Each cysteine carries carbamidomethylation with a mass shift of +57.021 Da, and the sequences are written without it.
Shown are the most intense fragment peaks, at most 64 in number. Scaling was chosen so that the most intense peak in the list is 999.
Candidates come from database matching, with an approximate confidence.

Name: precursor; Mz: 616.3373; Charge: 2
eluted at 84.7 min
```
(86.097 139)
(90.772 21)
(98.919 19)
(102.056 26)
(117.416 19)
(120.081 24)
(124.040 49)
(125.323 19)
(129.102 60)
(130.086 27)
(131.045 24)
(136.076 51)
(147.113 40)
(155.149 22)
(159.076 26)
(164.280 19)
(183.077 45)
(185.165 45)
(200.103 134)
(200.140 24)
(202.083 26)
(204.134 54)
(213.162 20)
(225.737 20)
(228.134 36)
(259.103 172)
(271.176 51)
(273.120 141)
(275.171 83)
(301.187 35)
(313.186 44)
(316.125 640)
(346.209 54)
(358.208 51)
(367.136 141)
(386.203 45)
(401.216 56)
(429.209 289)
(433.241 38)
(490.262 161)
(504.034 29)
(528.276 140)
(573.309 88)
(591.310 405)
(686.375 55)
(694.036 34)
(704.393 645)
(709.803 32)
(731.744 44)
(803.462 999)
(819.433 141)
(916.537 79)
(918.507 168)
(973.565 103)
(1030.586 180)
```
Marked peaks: 147.11 y_1, 275.17 y_2, 591.31 y_5, 704.39 y_6, 803.46 y_7, 429.21 b_4, 528.28 b_5, 129.10 y_1-H2O, 130.09 y_1-NH3, 358.21 y_3-H2O, 401.22 a_4, 185.17 internal VI-CO, 200.10 internal QA, 200.14 internal IN-CO, 213.16 internal VI, 228.13 internal IN, 86.10 immonium L/I
Proposed peptide: QQATVINTTQK
Probability: 65%
Lower-ranked matches: QAQTVINTTQK - 30%
Two adjacent residues could be the other way round.
Measured neutral mass: 1230.660 Da

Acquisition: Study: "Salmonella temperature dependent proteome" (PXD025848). Species: Salmonella enterica subsp. enterica serovar Typhimurium str. 14028S. Experimental condition: strain: 14028s (NCTC 12023); genotype: wild type; material: whole cell lysate; treatment: growth temperature 20 °C; medium: LB medium. The proteins had been digested by trypsin. Mass spectrometer used: Q Exactive.